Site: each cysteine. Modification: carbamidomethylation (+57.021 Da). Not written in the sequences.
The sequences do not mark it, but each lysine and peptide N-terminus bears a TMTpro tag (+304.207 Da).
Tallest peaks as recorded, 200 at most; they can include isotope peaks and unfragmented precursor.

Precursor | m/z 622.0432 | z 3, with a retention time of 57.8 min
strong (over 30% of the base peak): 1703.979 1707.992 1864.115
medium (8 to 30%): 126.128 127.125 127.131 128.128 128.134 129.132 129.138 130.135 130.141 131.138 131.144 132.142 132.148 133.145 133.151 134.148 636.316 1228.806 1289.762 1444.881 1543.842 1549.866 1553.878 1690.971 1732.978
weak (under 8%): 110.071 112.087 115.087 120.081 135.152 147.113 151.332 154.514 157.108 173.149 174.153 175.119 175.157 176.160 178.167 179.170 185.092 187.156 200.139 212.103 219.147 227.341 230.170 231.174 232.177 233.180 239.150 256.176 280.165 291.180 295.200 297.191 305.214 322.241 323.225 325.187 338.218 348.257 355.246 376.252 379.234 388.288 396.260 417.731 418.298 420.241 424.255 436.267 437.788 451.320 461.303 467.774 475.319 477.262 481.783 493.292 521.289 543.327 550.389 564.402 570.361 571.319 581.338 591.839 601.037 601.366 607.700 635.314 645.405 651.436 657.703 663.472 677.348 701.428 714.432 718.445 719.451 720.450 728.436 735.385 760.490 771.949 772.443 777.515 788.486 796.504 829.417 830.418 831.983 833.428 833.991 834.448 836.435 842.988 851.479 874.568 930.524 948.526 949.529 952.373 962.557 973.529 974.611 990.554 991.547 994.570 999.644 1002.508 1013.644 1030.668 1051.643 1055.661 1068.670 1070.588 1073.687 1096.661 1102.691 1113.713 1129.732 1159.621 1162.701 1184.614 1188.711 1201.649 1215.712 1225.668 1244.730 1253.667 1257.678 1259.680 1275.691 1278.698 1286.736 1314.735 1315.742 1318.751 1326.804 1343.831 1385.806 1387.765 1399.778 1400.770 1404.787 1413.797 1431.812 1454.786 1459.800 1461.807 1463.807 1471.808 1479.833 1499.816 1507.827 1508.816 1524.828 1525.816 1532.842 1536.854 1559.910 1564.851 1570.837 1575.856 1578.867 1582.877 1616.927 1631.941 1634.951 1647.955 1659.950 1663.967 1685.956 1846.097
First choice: DTDVVRPNIVK (99%)
Mods: only the fixed ones
Calculated monoisotopic mass: 1863.1075 Da
Bonds covered: 10 of 10
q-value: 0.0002
From protein: Small ribosomal subunit protein bS6m (Mrps6, F1M6D0)
Protein positions: 129-139
Observed mass: 1863.108 Da
Fragment ions: imm R-NH3 (112.087), tag reporter (126.128), tag reporter (127.125), tag reporter (127.131), tag reporter (128.128), tag reporter (128.134), tag reporter (129.132), tag reporter (129.138), tag reporter (130.135), tag reporter (130.141), tag reporter (131.138), tag reporter (131.144), tag reporter (132.142), tag reporter (132.148), tag reporter (133.145), tag reporter (133.151), tag reporter (134.148), tag reporter (135.152), whole tag (305.214), b1 (420.241), y5^2+ (437.788), y1 (451.320), a2 (493.292), b2 (521.289), y2 (550.389), b3 (636.316), y3 (663.472), y10-NH3^2+ (714.432), b4 (735.385), y4-NH3 (760.490), y4 (777.515), b5 (834.448), y5 (874.568), a6 (962.557), b6-NH3 (973.529), b6 (990.554), y6-NH3 (1013.644), y6 (1030.668), b7-NH3 (1070.588), y7 (1129.732), b8-NH3 (1184.614), b8 (1201.649), y8 (1228.806), a9 (1286.736), b9 (1314.735), b9 isotope (1315.742), y9-NH3 (1326.804), y9 (1343.831), a10 (1385.806), b10 (1413.797), y10 (1444.881), prec (1864.115)

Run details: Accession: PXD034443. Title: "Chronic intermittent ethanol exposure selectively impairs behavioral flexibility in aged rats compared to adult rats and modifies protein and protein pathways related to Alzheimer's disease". The analysed material came from Rattus norvegicus. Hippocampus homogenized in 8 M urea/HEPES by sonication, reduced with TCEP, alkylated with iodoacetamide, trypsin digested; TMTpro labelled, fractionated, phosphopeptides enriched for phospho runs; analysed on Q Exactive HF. Recorded for this sample: material: hippocampus; time: young adult (8 weeks old at start); tmt mix: ethanol gavage and water gavage rats; fraction: 2. The enzyme used for digestion was trypsin. The instrument was Q Exactive HF.